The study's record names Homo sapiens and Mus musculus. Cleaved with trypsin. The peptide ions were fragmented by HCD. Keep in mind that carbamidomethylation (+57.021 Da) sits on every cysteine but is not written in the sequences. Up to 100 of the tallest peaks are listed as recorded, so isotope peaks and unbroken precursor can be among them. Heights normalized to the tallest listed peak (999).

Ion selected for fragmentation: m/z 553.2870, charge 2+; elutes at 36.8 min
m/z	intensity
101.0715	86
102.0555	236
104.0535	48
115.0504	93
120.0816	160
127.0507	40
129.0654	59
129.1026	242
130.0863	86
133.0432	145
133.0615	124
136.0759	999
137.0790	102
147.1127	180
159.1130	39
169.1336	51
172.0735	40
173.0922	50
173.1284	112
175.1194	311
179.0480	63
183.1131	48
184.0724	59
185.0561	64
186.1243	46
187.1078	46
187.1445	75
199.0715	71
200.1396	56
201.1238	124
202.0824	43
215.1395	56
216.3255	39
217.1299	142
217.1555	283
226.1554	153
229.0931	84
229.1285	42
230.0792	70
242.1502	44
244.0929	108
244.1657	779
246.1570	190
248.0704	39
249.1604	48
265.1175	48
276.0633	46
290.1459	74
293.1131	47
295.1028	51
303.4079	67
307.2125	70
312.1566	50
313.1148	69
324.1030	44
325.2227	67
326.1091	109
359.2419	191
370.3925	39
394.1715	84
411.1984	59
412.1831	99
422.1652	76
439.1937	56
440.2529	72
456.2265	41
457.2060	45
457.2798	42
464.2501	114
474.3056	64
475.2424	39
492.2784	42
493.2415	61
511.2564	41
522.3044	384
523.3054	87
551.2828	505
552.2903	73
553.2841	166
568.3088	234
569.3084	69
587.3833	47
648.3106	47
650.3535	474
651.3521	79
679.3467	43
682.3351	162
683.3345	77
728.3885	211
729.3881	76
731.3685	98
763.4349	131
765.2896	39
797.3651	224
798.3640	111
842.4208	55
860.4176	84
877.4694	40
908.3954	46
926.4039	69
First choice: GGNNLVSGYPK
ID confidence: confident
Precursor mass error: +2.8 ppm | Cleavages seen: 8 of 10 | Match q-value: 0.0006 | Protein match: Hemopexin (Hpx, Q91X72) | Residues: 331-341 | Organism: Mus musculus
Fragment assignments: y(1) 147.1127, y(2) 244.1657, y(4) 464.2501, y(5) 551.2828, y(6) 650.3535, y(7) 763.4349, b(2) 115.0504, b(3) 229.0931, y(1)-H2O 129.1026, y(1)-NH3 130.0863, b(4)-NH3 326.1091, b(5)-NH3 439.1937, prec 2+ 553.2841, imm. Y 136.0759, imm. Y isotope 137.0790, y(5) isotope 552.2903, y(6) isotope 651.3521
Probable co-eluting peptide: KPVDQYEDCYLAR/3 at m/z 552.93, with y(1) 175.1194, b(2) 226.1554, y(2) 246.1570, b(3) 325.2227, y(3) 359.2419, b(4) 440.2529, y(4) 522.3044, b(5) 568.3088, y(5) 682.3351, b(6) 731.3685, y(6) 797.3651, b(7) 860.4176, y(7) 926.4039